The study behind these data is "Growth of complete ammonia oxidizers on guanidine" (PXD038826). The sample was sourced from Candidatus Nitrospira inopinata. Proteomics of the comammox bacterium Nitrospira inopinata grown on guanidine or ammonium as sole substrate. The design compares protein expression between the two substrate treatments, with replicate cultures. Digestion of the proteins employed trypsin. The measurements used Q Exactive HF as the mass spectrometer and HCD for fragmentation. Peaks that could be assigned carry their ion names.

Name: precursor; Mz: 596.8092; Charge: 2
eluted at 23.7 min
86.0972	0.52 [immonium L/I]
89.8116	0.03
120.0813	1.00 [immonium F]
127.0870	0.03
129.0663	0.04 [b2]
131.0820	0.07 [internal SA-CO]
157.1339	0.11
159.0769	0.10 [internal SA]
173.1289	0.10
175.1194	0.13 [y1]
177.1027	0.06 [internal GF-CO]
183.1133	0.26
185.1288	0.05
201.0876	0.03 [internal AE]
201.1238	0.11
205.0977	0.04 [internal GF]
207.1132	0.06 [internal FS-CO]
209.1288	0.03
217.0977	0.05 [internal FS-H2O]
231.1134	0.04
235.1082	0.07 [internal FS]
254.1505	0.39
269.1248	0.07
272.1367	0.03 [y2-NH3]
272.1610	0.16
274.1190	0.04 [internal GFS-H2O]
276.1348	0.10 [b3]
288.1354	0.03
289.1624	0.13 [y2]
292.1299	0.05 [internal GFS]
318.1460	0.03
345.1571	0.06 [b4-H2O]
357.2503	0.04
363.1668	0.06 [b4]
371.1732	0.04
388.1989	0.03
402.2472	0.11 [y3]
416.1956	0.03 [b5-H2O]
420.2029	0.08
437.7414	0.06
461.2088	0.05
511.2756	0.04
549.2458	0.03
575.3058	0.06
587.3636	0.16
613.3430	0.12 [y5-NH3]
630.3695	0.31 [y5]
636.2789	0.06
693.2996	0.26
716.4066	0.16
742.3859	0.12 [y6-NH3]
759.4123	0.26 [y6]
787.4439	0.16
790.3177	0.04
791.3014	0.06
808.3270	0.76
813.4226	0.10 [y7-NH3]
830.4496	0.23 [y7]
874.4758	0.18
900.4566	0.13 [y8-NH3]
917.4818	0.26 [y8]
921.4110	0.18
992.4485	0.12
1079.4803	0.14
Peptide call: AGFSAEGK(+43.01)LNR
How sure: fairly high
PTMs: carbamylation on K8; Formula: C50H81N17O17; Precursor mass error: +3.5 ppm; Matched intensity: 51%; Taxon: Candidatus Nitrospira; Measured neutral mass: 1191.604 Da; Residues whose order the peaks leave open: A1-G2, G7-K8